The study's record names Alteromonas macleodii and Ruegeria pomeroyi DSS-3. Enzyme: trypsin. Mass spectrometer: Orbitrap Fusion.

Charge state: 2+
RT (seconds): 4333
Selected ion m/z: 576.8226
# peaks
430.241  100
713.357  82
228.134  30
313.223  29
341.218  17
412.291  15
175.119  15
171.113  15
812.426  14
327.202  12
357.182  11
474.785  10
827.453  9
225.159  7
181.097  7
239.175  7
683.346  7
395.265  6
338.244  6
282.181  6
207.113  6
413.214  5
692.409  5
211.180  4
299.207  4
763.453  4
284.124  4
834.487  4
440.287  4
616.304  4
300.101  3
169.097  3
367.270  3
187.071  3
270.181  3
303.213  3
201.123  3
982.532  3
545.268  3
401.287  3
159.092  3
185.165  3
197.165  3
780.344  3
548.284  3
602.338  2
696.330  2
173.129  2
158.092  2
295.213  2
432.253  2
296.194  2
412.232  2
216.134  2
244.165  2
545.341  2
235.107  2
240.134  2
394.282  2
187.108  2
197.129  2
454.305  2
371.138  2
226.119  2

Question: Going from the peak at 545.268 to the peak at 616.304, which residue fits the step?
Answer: That is a gap of 71.036, so it matches alanine (A) (residue mass 71.037).

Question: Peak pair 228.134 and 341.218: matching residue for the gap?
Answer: The residue mass of leucine or isoleucine (L/I) is 113.084, which matches the gap of 113.084.

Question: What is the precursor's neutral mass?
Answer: It is 1151.631 Da, since (m/z − 1.00728) × 2 gives that value.

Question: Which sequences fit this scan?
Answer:
#1 GLGLVPADPASR (0.99)

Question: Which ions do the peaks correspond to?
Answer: y1-17 (158.092); int PA (169.097); b2 (171.113); y1 (175.119); int AD (187.071); int VP (197.129); b3 (228.134); int GLV (270.181); int PAD (284.124); a4 (313.223); b4 (341.218); y7(2+) (357.182); y4-18 (412.232); a5 (412.291); y4-17 (413.214); y4 (430.241); b5 (440.287); y5 (545.268); y6 (616.304); y7-17 (696.330); y7 (713.357); y8 (812.426); y10 (982.532)

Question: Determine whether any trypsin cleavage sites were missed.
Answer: No missed sites.